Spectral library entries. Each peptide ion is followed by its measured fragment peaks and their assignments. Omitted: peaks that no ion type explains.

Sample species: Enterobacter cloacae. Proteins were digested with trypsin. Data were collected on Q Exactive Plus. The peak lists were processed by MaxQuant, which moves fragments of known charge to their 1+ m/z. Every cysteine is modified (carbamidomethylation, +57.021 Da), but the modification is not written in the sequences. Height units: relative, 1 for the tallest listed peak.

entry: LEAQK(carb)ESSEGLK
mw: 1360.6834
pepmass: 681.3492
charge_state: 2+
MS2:
mz:101.0717 int:0.131 immonium Q
mz:102.0556 int:0.087 immonium E
mz:129.1027 int:0.211 y1-H2O+
mz:130.0867 int:0.074 y1-NH3+
mz:147.1133 int:0.328 y1+
mz:200.1036 int:0.286 int(AQ)
mz:215.1396 int:0.867 a2+
mz:243.1346 int:0.947 b2+
mz:314.1731 int:0.131 b3+
mz:317.2180 int:0.229 y3+
mz:442.2321 int:0.063 b4+
mz:515.7629 int:0.071 y9-H2O++
mz:516.2557 int:0.071 y9-NH3++
mz:533.2967 int:0.147 y5+
mz:560.2809 int:0.086 y10++
mz:603.3030 int:0.074 y6-NH3+
mz:620.3273 int:0.559 y6+
mz:731.3532 int:0.107 y7-H2O+
mz:749.3683 int:1.000 y7+
mz:903.4445 int:0.307 y8-NH3+
mz:920.4691 int:0.227 y8+
mz:1031.4919 int:0.139 y9-NH3+
mz:1102.5323 int:0.384 y10-NH3+
mz:1119.5649 int:0.163 y10+
END
Certainty: high

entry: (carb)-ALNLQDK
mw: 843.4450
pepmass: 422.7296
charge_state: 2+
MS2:
mz:84.0449 int:0.036 immonium Q-NH3
mz:84.0815 int:0.085 immonium K-NH3
mz:86.0972 int:1.000 immonium L/I
mz:87.0560 int:0.197 a1+
mz:88.0400 int:0.023 immonium D
mz:101.0718 int:0.054 immonium Q
mz:115.0507 int:0.234 b1+
mz:129.1026 int:0.073 y1-H2O+
mz:130.0871 int:0.029 y1-NH3+
mz:147.1130 int:0.058 y1+
mz:200.1397 int:0.060 a2+
mz:228.1347 int:0.135 b2+
mz:244.0934 int:0.025 int(QD)
mz:262.1404 int:0.104 y2+
mz:356.1943 int:0.028 int(NLQ)
mz:372.1884 int:0.054 y3-H2O+
mz:373.1719 int:0.083 y3-NH3+
mz:390.1993 int:0.086 y3+
mz:503.2837 int:0.128 y4+
mz:600.3001 int:0.109 y5-NH3+
mz:617.3264 int:0.362 y5+
mz:713.3844 int:0.036 y6-NH3+
mz:730.4132 int:0.141 y6+
END
Certainty: high

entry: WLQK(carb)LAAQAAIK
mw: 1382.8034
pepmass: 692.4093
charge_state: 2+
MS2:
mz:101.0717 int:0.464 immonium Q
mz:129.1028 int:0.445 y1-H2O+
mz:130.0868 int:0.217 y1-NH3+
mz:147.1133 int:0.456 y1+
mz:159.0921 int:0.432 immonium W
mz:260.1982 int:0.180 y2+
mz:272.1766 int:1.000 a2+
mz:300.1710 int:0.429 b2+
mz:331.2358 int:0.122 y3+
mz:402.2726 int:0.162 y4+
mz:428.2287 int:0.185 b3+
mz:530.3303 int:0.148 y5+
mz:601.3694 int:0.443 y6+
mz:672.4088 int:0.711 y7+
mz:785.4915 int:0.881 y8+
mz:956.5923 int:0.217 y9+
mz:1067.6129 int:0.296 y10-NH3+
END
Certainty: high